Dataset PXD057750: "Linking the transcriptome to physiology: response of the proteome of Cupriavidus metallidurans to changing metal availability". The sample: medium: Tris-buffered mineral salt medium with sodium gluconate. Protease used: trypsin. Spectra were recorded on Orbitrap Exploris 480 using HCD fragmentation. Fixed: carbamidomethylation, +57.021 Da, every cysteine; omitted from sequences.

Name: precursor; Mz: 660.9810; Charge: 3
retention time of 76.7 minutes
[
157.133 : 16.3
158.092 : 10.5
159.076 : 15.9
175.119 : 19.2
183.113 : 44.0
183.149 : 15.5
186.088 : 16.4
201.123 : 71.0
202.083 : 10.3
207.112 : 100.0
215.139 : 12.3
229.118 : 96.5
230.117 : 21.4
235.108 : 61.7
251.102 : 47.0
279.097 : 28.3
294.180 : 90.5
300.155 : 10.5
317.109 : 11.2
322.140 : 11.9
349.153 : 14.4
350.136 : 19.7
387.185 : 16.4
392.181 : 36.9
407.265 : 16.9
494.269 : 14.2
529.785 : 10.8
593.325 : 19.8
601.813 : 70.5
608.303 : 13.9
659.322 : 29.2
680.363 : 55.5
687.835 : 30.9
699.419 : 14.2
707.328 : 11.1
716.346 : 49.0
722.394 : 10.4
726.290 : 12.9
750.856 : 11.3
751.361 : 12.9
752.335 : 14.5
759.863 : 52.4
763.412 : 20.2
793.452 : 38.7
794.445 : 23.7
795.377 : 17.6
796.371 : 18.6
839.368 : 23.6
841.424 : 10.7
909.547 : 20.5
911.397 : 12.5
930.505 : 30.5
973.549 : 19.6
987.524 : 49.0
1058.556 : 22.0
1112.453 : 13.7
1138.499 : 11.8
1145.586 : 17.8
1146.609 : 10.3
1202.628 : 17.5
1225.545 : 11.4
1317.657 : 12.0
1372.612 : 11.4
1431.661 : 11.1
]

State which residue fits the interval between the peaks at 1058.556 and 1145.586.
Here the gap is 87.030, a match for serine (S) with its residue mass of 87.032.

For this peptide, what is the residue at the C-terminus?
That is lysine (K).

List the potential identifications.
LDYASGGN(deam)GSAGHLSGELFK
Match confidence: near certain, 99%

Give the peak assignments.
159.076 AS internal
201.123 a2
202.083 SGG internal
207.112 YA-CO internal
229.118 b2
235.108 YA internal
251.102 DY-CO internal
279.097 DY internal
294.180 y2
300.155 GEL internal
317.109 SGGN(deam) internal
322.140 YAS internal
350.136 DYA internal
387.185 LSGE internal
392.181 b3
407.265 y3
494.269 y9++
529.785 y10++
593.325 y5
601.813 y12++
659.322 y13++
680.363 y6
687.835 y14++
707.328 y15-H2O++
716.346 y15++
750.856 y16-H2O++
751.361 y16-NH3++
759.863 y16++
793.452 y7
795.377 y17++
930.505 y8
987.524 y9
1058.556 y10
1145.586 y11
1202.628 y12
1317.657 y13
1431.661 y15

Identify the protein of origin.
Extra-cytoplasmic Solute Receptor (bug, Q1LQ62), residues 161 to 180.

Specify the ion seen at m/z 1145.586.
Assignment for m/z 1145.586: y11, i.e. the last 11 residues (SAGHLSGELFK), charge 1+.